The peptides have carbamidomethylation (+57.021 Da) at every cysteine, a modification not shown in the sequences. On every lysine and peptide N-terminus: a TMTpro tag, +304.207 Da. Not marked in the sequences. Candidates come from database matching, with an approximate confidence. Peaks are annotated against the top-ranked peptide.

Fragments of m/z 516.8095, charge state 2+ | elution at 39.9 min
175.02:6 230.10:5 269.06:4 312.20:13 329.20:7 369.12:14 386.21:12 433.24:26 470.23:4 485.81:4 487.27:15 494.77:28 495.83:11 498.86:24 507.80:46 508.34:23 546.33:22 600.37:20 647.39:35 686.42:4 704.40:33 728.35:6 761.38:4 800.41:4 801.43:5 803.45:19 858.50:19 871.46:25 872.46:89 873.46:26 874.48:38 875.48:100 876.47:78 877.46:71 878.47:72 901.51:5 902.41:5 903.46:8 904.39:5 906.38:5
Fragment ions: parent-18^2 507.80, b3 647.39, b4 704.40, b1 433.24, b2 546.33, y6 600.37, b6 858.50, y5 487.27, y4-17 369.12, y3-17 312.20, y4 386.21, y3 329.20, y1 175.02, b5 801.43, y5-17 470.23, b4-18 686.42
Candidate peptides:
* QITGPGR	confident, 99%
Modified residues: only the fixed ones
Error: -0.4 ppm
Matched intensity: 30%
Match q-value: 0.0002
Measured neutral mass: 1031.604 Da

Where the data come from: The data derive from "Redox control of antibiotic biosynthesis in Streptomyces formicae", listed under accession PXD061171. The material is from Streptomyces formicae. Sample conditions: material: whole-cell biomass; medium: SFM agar; time: 5 days growth. The digesting enzyme was trypsin. MS instrument: Orbitrap Eclipse | fragmentation: CID. Fragment tolerance: 0.5 m/z.